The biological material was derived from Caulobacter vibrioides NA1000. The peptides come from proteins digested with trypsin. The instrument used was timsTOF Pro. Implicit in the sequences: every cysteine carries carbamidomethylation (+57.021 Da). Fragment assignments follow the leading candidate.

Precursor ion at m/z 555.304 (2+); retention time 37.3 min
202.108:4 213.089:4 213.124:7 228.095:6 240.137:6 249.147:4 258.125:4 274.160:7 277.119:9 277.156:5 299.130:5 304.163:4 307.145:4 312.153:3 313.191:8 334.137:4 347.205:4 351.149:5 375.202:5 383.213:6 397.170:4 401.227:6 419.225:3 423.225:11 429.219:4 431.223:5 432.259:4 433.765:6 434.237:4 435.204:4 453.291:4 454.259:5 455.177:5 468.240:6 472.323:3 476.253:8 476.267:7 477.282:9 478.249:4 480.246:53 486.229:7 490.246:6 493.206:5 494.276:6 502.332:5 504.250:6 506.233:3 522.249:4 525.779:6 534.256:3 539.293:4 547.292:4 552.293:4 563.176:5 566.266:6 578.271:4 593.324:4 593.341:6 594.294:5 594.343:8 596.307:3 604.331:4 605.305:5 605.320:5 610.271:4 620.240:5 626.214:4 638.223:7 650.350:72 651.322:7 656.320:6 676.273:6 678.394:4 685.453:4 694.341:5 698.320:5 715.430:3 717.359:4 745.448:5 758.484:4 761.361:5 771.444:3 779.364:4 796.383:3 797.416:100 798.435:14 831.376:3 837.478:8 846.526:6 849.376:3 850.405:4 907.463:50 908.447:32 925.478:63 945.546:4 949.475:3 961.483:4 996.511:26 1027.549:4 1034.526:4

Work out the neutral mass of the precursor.
1108.593 Da, the result of (m/z minus 1.00728) times 2.

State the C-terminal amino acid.
That is lysine (K).

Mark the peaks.
277.119 is internal-FE, 313.191 is b3, 334.137 is internal-GFE, 375.202 is internal-FGLG, 423.225 is y3, 480.246 is y4, 490.246 is y9-NH3 2+, 593.324 is y5, 650.350 is y6, 797.416 is y7, 907.463 is y8-H2O, 908.447 is y8-NH3, 925.478 is y8, 996.511 is y9

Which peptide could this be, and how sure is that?
LAQFGLGFEK (prob. 99%)

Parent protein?
ABC transporter ATP-binding protein (CCNA_01769, A0A0H3C913), residues 412 to 421.

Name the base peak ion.
At m/z 797.416 the ion is y7, which denotes the last 7 residues (FGLGFEK), charge 1+.

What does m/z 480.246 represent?
The peak at m/z 480.246 is the ion y4, which here means the last 4 residues (GFEK), charge 1+.